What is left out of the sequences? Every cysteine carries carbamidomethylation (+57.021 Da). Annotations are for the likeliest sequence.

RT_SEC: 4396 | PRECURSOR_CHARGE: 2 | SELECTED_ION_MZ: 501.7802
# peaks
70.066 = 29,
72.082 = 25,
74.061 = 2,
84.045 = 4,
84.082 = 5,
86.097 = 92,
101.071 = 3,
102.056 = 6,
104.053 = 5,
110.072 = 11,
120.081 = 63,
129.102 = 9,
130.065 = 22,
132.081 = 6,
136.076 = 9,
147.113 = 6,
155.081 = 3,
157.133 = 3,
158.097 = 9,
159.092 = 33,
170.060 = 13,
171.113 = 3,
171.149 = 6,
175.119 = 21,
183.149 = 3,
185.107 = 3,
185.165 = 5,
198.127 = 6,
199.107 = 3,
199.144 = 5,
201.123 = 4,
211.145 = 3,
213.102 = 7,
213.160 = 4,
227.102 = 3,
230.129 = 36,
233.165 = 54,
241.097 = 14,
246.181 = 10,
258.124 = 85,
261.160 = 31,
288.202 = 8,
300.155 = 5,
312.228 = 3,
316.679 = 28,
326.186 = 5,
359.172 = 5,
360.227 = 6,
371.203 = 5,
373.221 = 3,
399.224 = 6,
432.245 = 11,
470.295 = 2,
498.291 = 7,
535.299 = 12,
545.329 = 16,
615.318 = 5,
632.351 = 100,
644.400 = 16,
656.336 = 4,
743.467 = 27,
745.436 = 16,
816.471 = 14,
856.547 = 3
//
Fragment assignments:
- y1 +R, 175.119
- y5, 535.299
- y6 +P, 632.351
- y6^2, 316.679
- y7 +L, 745.436
- y7^2, 373.221
- y8 +A, 816.471
- b2 +WA, 258.124
- a2, 230.129
- int(PG), 155.081
- int(LP-28), 183.149
- int(LP), 211.145
- int(PGGF), 359.172
- Imm-P, 70.066
- Imm-V, 72.082
- Imm-L/I, 86.097
- Imm-F, 120.081
- Imm-W, 159.092
Interpretation: WALPGGFVR
How sure: high
PTMs: none
Chemical formula: C49H71N13O10
Share of listed intensity explained: 59%
Cleavages seen: 5 of 8
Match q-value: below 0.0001
Order taken from the database: G5-V8
Probably mixed in: FLVVLGEVK (2+), giving y1 147.113, y2 246.181, b2 261.160, b3 360.227, y4 432.245, y5 545.329, y6 644.400, y7 743.467, y8 856.547

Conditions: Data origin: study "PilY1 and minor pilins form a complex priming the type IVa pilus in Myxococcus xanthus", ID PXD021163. Sample organism: Myxococcus xanthus DK 1622. The sample: strain: DK1622 derivative. Digestion protease: trypsin. Note that the instrument was Q Exactive.